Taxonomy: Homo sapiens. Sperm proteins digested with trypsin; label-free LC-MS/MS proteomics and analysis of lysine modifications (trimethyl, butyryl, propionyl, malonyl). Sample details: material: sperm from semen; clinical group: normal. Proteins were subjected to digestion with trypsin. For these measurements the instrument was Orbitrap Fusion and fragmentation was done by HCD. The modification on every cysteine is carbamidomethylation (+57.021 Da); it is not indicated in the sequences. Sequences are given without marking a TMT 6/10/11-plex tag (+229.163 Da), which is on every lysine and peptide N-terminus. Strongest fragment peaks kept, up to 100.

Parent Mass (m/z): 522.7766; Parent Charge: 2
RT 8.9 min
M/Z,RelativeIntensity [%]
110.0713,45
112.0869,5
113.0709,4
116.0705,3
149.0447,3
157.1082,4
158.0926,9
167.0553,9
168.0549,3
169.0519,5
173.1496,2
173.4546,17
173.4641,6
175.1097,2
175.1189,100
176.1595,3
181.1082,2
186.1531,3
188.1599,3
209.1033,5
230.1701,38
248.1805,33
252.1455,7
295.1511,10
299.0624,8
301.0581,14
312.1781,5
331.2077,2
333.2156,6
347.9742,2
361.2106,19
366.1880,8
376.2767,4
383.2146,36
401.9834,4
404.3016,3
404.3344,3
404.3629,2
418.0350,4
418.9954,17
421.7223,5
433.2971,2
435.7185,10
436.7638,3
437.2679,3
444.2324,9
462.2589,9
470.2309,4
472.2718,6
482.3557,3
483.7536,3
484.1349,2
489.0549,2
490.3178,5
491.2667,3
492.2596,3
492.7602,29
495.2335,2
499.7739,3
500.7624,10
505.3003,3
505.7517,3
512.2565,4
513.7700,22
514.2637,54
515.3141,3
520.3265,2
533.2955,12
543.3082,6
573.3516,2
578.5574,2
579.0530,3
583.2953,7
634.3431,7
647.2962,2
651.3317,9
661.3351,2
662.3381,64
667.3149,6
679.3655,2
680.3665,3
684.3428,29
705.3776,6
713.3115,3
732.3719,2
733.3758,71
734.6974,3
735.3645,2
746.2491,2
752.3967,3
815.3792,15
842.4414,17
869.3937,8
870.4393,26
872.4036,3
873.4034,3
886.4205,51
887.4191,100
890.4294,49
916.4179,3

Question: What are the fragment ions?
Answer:
y1 +R	175.1189
y2 +H	312.1781
y3 +A	383.2146
y4 +E	512.2565
y5 +A	583.2953
y6 +T	684.3428
b1 +M	361.2106
b2 +T	462.2589
b3 +A	533.2955
b4 +E	662.3381
b5 +A	733.3758
b6 +H	870.4393
b6++	435.7185
y1-H2O	157.1082
y1-NH3	158.0926
y2-NH3	295.1511
y3-NH3	366.1880
y4-NH3	495.2335
y6-NH3	667.3149
a1	333.2156
a3	505.3003
a4	634.3431
a5	705.3776
a6	842.4414
precursor-H2O++	513.7700
precursor-NH3++	514.2637
int. AH-CO	181.1082
int. AH	209.1033
immonium H	110.0713
immonium R-NH3	112.0869
intact tag	230.1701

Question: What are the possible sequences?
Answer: MTAEAHR [0.99]

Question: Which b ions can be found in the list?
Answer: b1, b2, b3, b4, b5 and b6.

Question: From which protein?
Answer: Exocyst complex component 3 (EXOC3, O60645), residues 594 to 600.

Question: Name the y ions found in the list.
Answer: y1, y2, y3, y4, y5 and y6.